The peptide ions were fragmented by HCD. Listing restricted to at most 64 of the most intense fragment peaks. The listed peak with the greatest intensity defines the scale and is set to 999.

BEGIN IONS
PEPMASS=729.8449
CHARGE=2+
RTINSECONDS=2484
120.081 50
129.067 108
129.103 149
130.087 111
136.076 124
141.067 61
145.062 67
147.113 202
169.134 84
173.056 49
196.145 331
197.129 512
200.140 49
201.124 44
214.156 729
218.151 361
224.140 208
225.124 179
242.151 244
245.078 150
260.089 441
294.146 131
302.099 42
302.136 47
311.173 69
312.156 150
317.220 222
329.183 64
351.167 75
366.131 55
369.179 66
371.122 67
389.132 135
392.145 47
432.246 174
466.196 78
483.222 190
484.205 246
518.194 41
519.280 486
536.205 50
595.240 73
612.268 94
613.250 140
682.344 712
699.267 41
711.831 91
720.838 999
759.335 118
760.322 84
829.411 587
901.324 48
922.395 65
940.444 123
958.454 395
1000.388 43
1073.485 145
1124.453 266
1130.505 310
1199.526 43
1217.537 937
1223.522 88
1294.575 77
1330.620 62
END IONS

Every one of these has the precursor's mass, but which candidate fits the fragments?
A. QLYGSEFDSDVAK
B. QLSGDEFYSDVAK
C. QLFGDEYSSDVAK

B, that is, QLSGDEFYSDVAK. Matches (b and y ions) = 8 for A, 14 for B and 8 for C.

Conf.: almost certain
Matched peaks:
720.838 prec-H2O(2+)
1217.537 y11
214.156 a2
682.344 y6
829.411 y7
519.280 y5
260.089 SGD internal
958.454 y8
218.151 y2
1130.505 y10
1124.453 b10-H2O
484.205 b5-NH3
242.151 b2
317.220 y3
224.140 b2-H2O
147.113 y1
483.222 b5-H2O
225.124 b2-NH3
432.246 y4
312.156 b3-NH3
245.078 DE internal
129.103 y1-H2O
1073.485 y9
613.250 b6-NH3
389.132 SGDE internal
136.076 Y immonium
940.444 y8-H2O
759.335 b7-H2O
130.087 y1-NH3
612.268 b6-H2O
1223.522 b11-H2O
760.322 b7-NH3
1294.575 b12-H2O
311.173 b3-H2O
145.062 SG internal
369.179 b4-NH3
922.395 b8-H2O
329.183 b3
1330.620 y12
366.131 YSD internal
120.081 F immonium
200.140 y2-H2O
173.056 GD internal
302.136 SDV internal
392.145 DEF internal
201.124 y2-NH3
1199.526 y11-H2O
302.099 GDE internal